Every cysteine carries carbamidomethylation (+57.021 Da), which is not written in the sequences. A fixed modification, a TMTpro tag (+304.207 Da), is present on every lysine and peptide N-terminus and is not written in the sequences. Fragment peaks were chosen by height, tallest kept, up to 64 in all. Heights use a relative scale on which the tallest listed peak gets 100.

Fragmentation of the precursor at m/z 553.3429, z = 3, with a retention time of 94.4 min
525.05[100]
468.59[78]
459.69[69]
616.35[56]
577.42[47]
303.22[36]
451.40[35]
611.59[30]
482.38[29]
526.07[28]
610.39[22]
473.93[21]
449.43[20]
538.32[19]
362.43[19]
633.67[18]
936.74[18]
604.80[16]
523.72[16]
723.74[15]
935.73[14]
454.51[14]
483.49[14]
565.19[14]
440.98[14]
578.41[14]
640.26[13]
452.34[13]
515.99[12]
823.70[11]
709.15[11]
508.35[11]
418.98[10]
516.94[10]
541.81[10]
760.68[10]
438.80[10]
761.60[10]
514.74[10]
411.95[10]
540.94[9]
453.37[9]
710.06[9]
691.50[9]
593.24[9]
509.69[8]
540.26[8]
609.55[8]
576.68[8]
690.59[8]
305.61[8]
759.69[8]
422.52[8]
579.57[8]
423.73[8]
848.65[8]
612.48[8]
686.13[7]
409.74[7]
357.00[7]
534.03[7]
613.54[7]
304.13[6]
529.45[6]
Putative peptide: AFSVVIQASK, probability 60%; anything else, probability 40%
Peak assignments:
525.05[100] (y7++)
468.59[78] (?)
459.69[69] (?)
616.35[56] (?)
577.42[47] (?)
303.22[36] (?)
451.40[35] (y1)
611.59[30] (?)
482.38[29] (?)
526.07[28] (?)
610.39[22] (b3)
473.93[21] (?)
449.43[20] (?)
538.32[19] (y2)
362.43[19] (?)
633.67[18] (?)
936.74[18] (?)
604.80[16] (?)
523.72[16] (?)
723.74[15] (?)
935.73[14] (?)
454.51[14] (?)
483.49[14] (?)
565.19[14] (?)
440.98[14] (?)
578.41[14] (?)
640.26[13] (?)
452.34[13] (y1 M+1)
515.99[12] (?)
823.70[11] (?)
709.15[11] (?)
508.35[11] (?)
418.98[10] (?)
516.94[10] (?)
541.81[10] (?)
760.68[10] (?)
438.80[10] (?)
761.60[10] (?)
514.74[10] (?)
411.95[10] (?)
540.94[9] (?)
453.37[9] (?)
710.06[9] (?)
691.50[9] (b4-H2O)
593.24[9] (?)
509.69[8] (?)
540.26[8] (?)
609.55[8] (y3)
576.68[8] (?)
690.59[8] (?)
305.61[8] (?)
759.69[8] (?)
422.52[8] (?)
579.57[8] (?)
423.73[8] (?)
848.65[8] (?)
612.48[8] (?)
686.13[7] (?)
409.74[7] (?)
357.00[7] (?)
534.03[7] (?)
613.54[7] (?)
304.13[6] (?)
529.45[6] (?)

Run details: Organism: Homo sapiens. Proteome integral solubility alteration (PISA) thermal stability assays were used to find proteins whose thermostability changes with calcium, across human cell lysate, yeast lysate and mouse mitochondria. In these runs, HEK293T lysates treated with EGTA, calcium, magnesium or calcium plus magnesium were heated over a 42-62 °C gradient, and the soluble fractions were TMTpro-multiplexed and fractionated. The sample: strain: HEK293T; material: cell lysate, soluble fraction after heating; treatment: thermal gradient 42-62 °C (PISA). Proteolytic enzyme: trypsin. How were the spectra acquired? On Orbitrap Eclipse, using CID. Fragment tolerance: 0.5 m/z.